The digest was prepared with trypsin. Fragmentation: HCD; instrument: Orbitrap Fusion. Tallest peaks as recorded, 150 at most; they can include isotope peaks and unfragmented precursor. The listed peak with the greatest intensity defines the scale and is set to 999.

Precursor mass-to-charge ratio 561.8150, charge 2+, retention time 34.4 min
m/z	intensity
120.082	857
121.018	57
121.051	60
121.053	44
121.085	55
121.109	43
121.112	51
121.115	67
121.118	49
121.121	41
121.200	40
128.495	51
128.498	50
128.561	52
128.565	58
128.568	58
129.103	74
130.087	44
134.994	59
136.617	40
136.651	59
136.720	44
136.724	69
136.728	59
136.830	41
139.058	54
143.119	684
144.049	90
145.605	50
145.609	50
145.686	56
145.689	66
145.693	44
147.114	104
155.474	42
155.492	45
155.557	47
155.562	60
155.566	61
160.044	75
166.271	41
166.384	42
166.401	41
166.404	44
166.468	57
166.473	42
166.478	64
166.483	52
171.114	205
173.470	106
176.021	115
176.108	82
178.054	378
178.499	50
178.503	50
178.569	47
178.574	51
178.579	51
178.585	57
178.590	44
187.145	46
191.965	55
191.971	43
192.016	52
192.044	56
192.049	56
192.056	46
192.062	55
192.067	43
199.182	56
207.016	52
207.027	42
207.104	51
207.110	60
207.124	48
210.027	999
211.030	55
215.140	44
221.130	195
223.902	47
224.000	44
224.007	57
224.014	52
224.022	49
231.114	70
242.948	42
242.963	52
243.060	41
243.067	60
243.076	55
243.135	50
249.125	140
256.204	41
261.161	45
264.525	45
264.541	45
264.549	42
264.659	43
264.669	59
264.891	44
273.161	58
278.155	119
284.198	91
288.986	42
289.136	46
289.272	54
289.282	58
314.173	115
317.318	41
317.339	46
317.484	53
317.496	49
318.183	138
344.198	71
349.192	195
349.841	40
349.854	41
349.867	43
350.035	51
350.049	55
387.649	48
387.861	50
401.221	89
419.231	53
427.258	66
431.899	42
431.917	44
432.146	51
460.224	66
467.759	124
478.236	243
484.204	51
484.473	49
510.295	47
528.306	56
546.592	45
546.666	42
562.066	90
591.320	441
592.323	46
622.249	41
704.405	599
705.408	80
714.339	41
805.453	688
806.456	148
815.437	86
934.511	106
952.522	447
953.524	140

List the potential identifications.
GLFTLIEAMK 0.99

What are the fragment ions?
120.082: F immonium | 129.103: y1-H2O | 130.087: y1-NH3 | 143.119: a2 | 147.114: y1 | 171.114: b2 | 187.145: internal TL-CO | 215.140: internal TL | 221.130: internal FT-CO | 231.114: internal FT-H2O | 243.135: internal IE | 249.125: internal FT | 261.161: internal LF | 278.155: y2 | 314.173: internal IEA | 318.183: b3 | 349.192: y3 | 401.221: b4-H2O | 419.231: b4 | 427.258: internal LIEA | 460.224: y4-H2O | 467.759: y8-H2O++ | 478.236: y4 | 591.320: y5 | 592.323: y5 13C | 704.405: y6 | 705.408: y6 13C | 805.453: y7 | 806.456: y7 13C | 934.511: y8-H2O | 952.522: y8 | 953.524: y8 13C

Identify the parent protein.
Putative lipopolysaccharide N-acetylglucosaminyltransferase (KsCSTR_35020, Q1Q6V4, Kuenenia stuttgartiensis), residues 244 to 253.